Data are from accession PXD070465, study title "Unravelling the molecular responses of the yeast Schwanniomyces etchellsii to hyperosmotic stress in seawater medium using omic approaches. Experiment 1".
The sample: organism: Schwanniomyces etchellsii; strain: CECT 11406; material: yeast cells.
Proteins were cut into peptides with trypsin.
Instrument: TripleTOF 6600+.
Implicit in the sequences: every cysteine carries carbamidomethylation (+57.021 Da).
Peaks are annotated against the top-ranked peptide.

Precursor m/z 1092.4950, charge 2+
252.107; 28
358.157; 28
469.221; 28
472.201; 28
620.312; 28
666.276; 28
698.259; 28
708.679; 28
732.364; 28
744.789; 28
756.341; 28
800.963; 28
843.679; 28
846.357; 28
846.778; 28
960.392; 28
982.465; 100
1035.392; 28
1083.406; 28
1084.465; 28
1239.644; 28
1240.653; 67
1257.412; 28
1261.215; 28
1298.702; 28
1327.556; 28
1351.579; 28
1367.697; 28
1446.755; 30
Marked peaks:
y10	1239.644
y10^2	620.312
y11 +Q	1367.697
y16^2	982.465
b3 +YGH	358.157
b4 +N	472.201
Top candidate: YGHNETDQPSFTQPLMYR [90%]
Formula: C96H138N26O31S
Precursor mass error: +0.6 ppm
Explained intensity: 26%
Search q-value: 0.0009